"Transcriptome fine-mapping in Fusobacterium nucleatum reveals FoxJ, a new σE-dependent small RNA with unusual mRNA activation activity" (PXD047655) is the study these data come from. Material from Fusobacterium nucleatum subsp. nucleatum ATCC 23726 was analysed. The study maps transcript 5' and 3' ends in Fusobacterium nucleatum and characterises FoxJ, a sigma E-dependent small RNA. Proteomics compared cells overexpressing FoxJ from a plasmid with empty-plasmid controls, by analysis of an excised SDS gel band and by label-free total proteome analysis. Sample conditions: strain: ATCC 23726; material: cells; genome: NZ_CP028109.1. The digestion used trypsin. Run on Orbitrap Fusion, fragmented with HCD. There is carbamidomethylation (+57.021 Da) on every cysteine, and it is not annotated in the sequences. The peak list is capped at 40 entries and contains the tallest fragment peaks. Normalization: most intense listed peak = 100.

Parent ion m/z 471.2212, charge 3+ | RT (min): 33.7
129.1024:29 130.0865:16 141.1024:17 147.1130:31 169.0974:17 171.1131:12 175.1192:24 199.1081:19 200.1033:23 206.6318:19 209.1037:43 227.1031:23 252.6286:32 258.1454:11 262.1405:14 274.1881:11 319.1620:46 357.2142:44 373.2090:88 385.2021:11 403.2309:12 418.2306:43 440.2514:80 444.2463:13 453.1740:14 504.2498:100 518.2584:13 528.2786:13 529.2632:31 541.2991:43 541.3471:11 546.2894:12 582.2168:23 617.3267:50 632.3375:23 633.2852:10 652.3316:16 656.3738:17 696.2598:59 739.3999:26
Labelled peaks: 147.1130 -> y1 +K; 262.1405 -> y2 +D; 319.1620 -> y3 +G; 418.2306 -> y4 +V; 546.2894 -> y5 +Q; 617.3267 -> y6 +A; 209.1037 -> b2 +AH; 453.1740 -> b4 +DE; 582.2168 -> b5 +E; 696.2598 -> b6 +N; 129.1024 -> y1-H2O; 130.0865 -> y1-NH3; 528.2786 -> y5-H2O; 529.2632 -> y5-NH3
Best candidate: AHDEENVAQVGDK
ID confidence: 99%
Mods: none
Share of listed intensity explained: 37%
Cleavages seen: 10 of 12
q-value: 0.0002
Protein: Small ribosomal subunit protein uS17 (rpsQ, Q8RIG4)
Position in protein: 46-58
Organism: Fusobacterium nucleatum
Precursor neutral mass: 1410.642 Da
Order not fixed by the main ion series: A1-H2, D3-E4
Likely co-fragmented peptide: KEVM(+15.99)PAPTPAPEK (3+), giving 258.1454 -> b2; 357.2142 -> b3; 373.2090 -> y3; 444.2463 -> y4; 504.2498 -> b4; 541.2991 -> y5; 739.3999 -> y7